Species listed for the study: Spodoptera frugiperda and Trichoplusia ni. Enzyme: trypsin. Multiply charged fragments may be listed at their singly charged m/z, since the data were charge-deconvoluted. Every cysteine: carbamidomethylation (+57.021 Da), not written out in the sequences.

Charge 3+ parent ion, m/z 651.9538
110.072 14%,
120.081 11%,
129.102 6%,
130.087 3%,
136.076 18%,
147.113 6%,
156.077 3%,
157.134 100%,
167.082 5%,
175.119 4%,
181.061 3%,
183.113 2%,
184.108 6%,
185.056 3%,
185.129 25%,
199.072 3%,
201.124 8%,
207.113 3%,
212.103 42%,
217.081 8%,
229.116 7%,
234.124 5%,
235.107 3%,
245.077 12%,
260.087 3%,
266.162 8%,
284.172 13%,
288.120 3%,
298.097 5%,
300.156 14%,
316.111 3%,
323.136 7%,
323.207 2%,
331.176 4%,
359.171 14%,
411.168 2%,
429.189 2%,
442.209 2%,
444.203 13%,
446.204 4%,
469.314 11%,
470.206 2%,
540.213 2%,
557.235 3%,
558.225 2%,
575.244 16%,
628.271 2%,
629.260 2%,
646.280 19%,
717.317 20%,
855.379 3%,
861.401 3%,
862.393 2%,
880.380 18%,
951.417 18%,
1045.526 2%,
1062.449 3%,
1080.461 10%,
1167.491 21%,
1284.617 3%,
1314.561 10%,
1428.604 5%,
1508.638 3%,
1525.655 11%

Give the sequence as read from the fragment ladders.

Precursor m/z 651.9538, charge 3+, neutral mass 1952.840 Da.

From a start of water plus a proton (19.018), the y ions read from the C-terminal end:
y1 147.113: +128.095 = K
y2 284.172: +137.059 = H
y3 444.203: +160.031 = C(+57.02)
y4 575.244: +131.041 = M
y5 646.280: +71.036 = A
y6 717.317: +71.037 = A
y7 880.380: +163.063 = Y
y8 951.417: +71.037 = A
y9 1080.461: +129.044 = E
y10 1167.491: +87.030 = S
y11 1314.561: +147.070 = F
y12 1428.604: +114.043 = N
y13 1525.655: +97.051 = P
Delta (MH+ - last y): 428.19 = residues not identified by this step

With a proton (1.007) as the starting point, the b ladder from the N-terminus reads:
b2 185.129: +184.122 = a mass that would fit A + L/I
b3 300.156: +115.027 = D

From b 300.156, y 1525.655 and the neutral mass: 129.04 = E

Sequence with mass gaps: <gap 184.122>DEPNFSEAYAAMCHK.

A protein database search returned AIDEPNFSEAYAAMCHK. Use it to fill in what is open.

AI accounts for the 184.122 gap (calc. 184.121).
Peptide mass: 1952.840 Da (calculated).

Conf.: high
Matched peaks:
m/z 110.072: imm. H
m/z 120.081: imm. F
m/z 129.102: y1-18
m/z 130.087: y1-17
m/z 136.076: imm. Y
m/z 147.113: y1
m/z 157.134: a2
m/z 184.108: internal-PN-28
m/z 185.129: b2
m/z 199.072: internal-SE-18
m/z 201.124: internal-ID-28
m/z 207.113: internal-FS-28
m/z 212.103: internal-PN
m/z 217.081: internal-SE
m/z 229.116: internal-ID
m/z 235.107: internal-FS
m/z 245.077: internal-DE
m/z 266.162: y2-18
m/z 284.172: y2
m/z 288.120: internal-SEA
m/z 298.097: internal-CH
m/z 300.156: b3
m/z 359.171: internal-PNF
m/z 444.203: y3
m/z 446.204: internal-PNFS
m/z 557.235: y4-18
m/z 575.244: y4
m/z 628.271: y16(3+)
m/z 629.260: y5-17
m/z 646.280: y5
m/z 717.317: y6
m/z 880.380: y7
m/z 951.417: y8
m/z 1062.449: y9-18
m/z 1080.461: y9
m/z 1167.491: y10
m/z 1314.561: y11
m/z 1428.604: y12
m/z 1508.638: y13-17
m/z 1525.655: y13